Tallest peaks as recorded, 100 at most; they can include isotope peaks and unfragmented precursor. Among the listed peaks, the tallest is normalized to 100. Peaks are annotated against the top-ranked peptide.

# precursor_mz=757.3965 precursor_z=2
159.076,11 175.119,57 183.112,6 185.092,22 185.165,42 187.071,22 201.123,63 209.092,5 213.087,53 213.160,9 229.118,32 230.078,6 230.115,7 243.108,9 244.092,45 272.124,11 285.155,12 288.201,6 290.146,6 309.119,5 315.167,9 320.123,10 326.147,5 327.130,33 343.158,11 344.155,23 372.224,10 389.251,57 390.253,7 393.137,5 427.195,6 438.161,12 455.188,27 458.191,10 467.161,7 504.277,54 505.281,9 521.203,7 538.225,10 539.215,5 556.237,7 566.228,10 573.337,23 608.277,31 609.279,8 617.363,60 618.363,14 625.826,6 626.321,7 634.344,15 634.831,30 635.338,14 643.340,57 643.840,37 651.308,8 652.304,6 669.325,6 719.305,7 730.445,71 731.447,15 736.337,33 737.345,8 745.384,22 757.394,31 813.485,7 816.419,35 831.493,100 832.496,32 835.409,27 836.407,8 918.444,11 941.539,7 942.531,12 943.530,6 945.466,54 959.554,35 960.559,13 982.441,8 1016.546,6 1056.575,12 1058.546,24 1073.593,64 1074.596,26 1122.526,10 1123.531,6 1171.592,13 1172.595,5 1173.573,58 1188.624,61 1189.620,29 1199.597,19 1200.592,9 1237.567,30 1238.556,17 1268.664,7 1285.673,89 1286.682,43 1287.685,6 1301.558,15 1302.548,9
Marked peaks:
  175.119 y1
  288.201 y2
  389.251 y3
  504.277 y4
  617.363 y5
  730.445 y6
  831.493 y7
  959.554 y8
  1073.593 y9
  1188.624 y10
  1285.673 y11
  643.340 y11^2
  229.118 b2
  372.224 y3-NH3
  813.485 y7-H2O
  941.539 y8-H2O
  942.531 y8-NH3
  1056.575 y9-NH3
  1171.592 y10-NH3
  634.831 y11-NH3^2
  201.123 a2
  757.394 parent^2
  185.092 int. PD-CO
  213.087 int. PD
  230.078 int. DN
  230.115 int. QT
  243.108 int. NQ
  326.147 int. NQT-H2O
  327.130 int. PDN
  344.155 int. NQT
  455.188 int. PDNQ
  556.237 int. PDNQT
  669.325 int. PDNQTL
  390.253 y3 13C
  505.281 y4 13C
  618.363 y5 13C
  635.338 y11-NH3^2 13C
  643.840 y11^2 13C
  731.447 y6 13C
  832.496 y7 13C
  943.530 y8-NH3 13C
  960.559 y8 13C
  1074.596 y9 13C
  1172.595 y10-NH3 13C
  1189.620 y10 13C
  1286.682 y11 13C
  1287.685 y11 13C2
Peptide candidates:
- VEPDNQTLIDTLR (0.99)
Modified residues: none
Formula: C64H108N18O24
Monoisotopic mass: 1512.7784 Da
Mass error: +0.0 ppm
Backbone bonds with an ion: 11 of 12
Species: Cupriavidus metallidurans
Measured neutral mass: 1512.778 Da
Residues whose order the peaks leave open: V1-E2

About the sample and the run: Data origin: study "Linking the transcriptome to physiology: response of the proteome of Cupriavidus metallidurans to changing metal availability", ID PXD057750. The analysed material came from Cupriavidus metallidurans CH34. Experimental condition: medium: Tris-buffered mineral salt medium with sodium gluconate. For digestion, trypsin was used. Recorded with HCD fragmentation (instrument: Orbitrap Exploris 480).